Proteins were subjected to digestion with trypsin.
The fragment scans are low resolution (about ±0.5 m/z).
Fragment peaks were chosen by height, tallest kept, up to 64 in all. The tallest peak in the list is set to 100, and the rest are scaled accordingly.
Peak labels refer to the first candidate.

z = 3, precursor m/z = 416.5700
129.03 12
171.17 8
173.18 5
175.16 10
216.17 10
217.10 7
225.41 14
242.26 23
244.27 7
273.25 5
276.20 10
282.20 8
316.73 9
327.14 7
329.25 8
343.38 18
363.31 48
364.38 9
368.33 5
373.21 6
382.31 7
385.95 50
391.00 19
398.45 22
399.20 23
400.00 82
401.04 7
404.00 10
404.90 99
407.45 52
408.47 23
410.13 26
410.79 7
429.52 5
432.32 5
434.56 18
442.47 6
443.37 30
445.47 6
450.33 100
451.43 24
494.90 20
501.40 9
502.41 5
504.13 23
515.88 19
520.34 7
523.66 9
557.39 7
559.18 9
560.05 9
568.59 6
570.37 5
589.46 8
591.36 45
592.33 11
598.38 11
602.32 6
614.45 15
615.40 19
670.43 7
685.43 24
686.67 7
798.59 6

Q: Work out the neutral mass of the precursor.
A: 1246.688 Da, i.e. (m/z − 1.00728) × 3.

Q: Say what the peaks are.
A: {"b3++": 171.17, "y1": 175.16, "b2": 242.26, "y2": 276.20, "y5++": 282.20, "b7++": 343.38, "y3": 363.31, "y3 isotope": 364.38, "y7++": 368.33, "b8-H2O++": 391.00, "b8++": 400.00, "y8++": 404.00, "precursor-H2O+++": 410.79, "y4-H2O": 432.32, "b9-H2O++": 434.56, "b4": 442.47, "b9++": 443.37, "y4": 450.33, "y4 isotope": 451.43, "y10++": 504.13, "b6": 570.37, "b7": 685.43, "b8": 798.59}

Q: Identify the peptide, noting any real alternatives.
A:
1. LKVTAGDLSSTR, 99%